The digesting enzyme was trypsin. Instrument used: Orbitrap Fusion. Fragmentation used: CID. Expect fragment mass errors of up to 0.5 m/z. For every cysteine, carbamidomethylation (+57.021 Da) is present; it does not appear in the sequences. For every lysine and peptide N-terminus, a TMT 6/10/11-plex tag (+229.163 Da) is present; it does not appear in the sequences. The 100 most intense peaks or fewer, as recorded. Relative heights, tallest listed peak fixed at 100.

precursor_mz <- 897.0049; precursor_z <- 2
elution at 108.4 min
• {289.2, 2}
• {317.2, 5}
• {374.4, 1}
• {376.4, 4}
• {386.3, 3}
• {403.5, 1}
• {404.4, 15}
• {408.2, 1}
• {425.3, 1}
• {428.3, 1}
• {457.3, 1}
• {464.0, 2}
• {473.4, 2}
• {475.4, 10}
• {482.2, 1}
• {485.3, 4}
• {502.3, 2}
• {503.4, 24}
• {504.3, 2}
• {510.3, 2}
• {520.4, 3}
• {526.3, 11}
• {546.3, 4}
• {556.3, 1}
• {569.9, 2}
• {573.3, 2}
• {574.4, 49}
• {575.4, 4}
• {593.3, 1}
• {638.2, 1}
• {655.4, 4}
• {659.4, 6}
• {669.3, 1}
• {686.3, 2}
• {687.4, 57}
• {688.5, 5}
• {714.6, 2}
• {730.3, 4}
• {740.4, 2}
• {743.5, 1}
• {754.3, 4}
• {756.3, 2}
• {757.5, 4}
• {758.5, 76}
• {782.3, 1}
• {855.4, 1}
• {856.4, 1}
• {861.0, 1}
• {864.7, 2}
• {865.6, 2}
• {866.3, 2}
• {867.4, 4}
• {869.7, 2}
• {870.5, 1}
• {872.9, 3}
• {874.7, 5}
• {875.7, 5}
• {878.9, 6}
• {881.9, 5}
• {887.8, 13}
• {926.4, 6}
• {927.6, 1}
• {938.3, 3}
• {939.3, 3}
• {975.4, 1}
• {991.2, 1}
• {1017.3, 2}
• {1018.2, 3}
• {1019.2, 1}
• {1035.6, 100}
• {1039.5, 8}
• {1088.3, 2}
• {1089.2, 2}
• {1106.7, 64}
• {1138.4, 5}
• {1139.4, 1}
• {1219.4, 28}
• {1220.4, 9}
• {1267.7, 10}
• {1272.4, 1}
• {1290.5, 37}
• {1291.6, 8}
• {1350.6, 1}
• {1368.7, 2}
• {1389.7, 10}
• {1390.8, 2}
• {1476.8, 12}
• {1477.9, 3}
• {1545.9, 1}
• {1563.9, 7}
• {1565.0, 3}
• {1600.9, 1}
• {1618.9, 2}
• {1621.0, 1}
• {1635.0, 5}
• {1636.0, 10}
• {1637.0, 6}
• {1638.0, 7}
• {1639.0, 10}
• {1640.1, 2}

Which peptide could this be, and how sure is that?
1. SSVALAPALVETYSR (high)

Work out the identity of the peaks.
1035.6: y9, 758.5: b6, 1106.7: y10, 687.4: b5, 574.4: b4, 1290.5: y12, 1219.4: y11, 503.4: b3, 404.4: b2, 887.8: p-H2O++, 1476.8: y14, 526.3: y4, 1389.7: y13, 1267.7: b11, 475.4: a3, 1220.4: y11 isotope, 1291.6: y12 isotope, 1039.5: b9, 926.4: b8, 659.4: a5, 317.2: b1, 688.5: b5 isotope, 754.3: y6, 376.4: a2, 867.4: y7, 485.3: b3-H2O, 655.4: y5, 575.4: b4 isotope, 546.3: a4, 386.3: b2-H2O, 1477.9: y14 isotope, 1618.9: b14, 1390.8: y13 isotope, 740.4: b6-H2O, 504.3: b3 isotope, 927.6: b8 isotope

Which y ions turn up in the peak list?
y4, y5, y6, y7, y9, y10, y11, y12, y13 and y14.

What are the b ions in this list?
b1, b2, b3, b4, b5, b6, b8, b9, b11 and b14.

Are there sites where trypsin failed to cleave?
Missed sites: 0.